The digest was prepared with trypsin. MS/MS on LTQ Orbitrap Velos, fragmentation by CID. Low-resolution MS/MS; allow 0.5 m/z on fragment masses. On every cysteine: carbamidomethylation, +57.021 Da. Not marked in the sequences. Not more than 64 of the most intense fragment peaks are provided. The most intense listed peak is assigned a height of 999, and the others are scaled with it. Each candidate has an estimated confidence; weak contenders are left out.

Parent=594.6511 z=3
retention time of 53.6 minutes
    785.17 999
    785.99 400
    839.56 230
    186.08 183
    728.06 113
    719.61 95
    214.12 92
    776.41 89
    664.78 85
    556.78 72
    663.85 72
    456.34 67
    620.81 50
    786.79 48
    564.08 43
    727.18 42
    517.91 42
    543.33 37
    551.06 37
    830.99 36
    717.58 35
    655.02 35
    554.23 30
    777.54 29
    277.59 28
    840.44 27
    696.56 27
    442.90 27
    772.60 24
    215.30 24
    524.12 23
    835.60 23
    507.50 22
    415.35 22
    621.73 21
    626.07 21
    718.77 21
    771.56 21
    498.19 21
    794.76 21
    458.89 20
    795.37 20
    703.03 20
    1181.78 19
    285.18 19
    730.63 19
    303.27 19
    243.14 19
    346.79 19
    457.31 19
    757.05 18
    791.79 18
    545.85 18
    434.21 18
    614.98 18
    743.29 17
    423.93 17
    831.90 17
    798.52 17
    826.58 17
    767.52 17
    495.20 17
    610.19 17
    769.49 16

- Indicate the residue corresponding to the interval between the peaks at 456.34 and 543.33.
  Measured gap 86.99 versus residue mass 87.03: a match to serine (S).

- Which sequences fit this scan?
  NVNQSLLELHTLASDK (prob. 99%)

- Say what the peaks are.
  186.08 -> a2; 214.12 -> b2; 442.90 -> y8^2; 456.34 -> b4; 457.31 -> b4 isotope; 507.50 -> y9^2; 543.33 -> b5; 564.08 -> y10^2; 655.02 -> y12-H2O^2; 663.85 -> y12^2; 717.58 -> b13^2; 728.06 -> y13^2; 771.56 -> y7; 776.41 -> y14-H2O^2 or y14-NH3^2; 785.17 -> y14^2

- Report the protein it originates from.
  Ferritin (FTMT, A0A8D1NHQ0), residues 169 to 184 (shared; other genes: 1).

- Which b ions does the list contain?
  b2, b4, b5 and b13.

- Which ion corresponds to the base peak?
  m/z 785.17 is due to y14^2, that is, the last 14 residues (NQSLLELHTLASDK), charge 2+.

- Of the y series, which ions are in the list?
  y7, y8, y9, y10, y12, y13 and y14.